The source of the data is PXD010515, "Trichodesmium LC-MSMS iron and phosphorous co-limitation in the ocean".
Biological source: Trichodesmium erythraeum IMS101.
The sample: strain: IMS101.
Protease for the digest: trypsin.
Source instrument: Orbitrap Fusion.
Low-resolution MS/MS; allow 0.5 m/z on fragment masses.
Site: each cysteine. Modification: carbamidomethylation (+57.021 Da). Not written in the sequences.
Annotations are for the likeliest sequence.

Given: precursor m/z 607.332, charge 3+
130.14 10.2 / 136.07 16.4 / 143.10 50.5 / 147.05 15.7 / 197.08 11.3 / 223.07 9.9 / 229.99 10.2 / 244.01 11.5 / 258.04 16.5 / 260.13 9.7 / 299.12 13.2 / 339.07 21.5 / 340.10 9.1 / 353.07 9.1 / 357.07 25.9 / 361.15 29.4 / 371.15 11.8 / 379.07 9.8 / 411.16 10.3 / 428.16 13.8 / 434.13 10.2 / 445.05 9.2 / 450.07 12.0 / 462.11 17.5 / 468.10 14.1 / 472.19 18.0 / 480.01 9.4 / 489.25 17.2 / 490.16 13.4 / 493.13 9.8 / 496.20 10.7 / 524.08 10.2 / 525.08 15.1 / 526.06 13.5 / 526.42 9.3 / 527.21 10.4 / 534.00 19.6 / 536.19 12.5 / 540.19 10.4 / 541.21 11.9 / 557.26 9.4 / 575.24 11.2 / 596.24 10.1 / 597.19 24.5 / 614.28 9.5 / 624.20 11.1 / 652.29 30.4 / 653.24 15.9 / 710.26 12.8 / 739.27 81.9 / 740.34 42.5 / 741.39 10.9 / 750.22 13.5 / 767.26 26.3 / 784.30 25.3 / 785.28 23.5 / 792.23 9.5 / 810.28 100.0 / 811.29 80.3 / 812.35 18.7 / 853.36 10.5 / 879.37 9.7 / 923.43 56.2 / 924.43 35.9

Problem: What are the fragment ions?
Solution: 136.07 imm Y; 143.10 a2; 147.05 y1; 260.13 y2; 299.12 b3; 361.15 y3; 411.16 b4-NH3; 428.16 b4; 462.11 y8²⁺; 472.19 y4-NH3; 489.25 y4; 541.21 b5 or b10²⁺; 652.29 y5; 653.24 y5 iso1; 739.27 y6; 740.34 y6 iso1; 767.26 b7-NH3; 784.30 b7; 810.28 y7; 879.37 b8-H2O; 923.43 y8; 924.43 y8 iso1

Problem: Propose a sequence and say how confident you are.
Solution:
- GLQELNELIASYQTLK | high, 99%

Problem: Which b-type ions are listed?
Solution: b3, b4 and b7.

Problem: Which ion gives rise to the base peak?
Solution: The peak at m/z 810.28 is y7: the last 7 residues (ASYQTLK), charge 1+.

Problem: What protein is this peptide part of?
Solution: magnesium chelatase (Tery_3224, Q10ZI2), residues 686 to 701.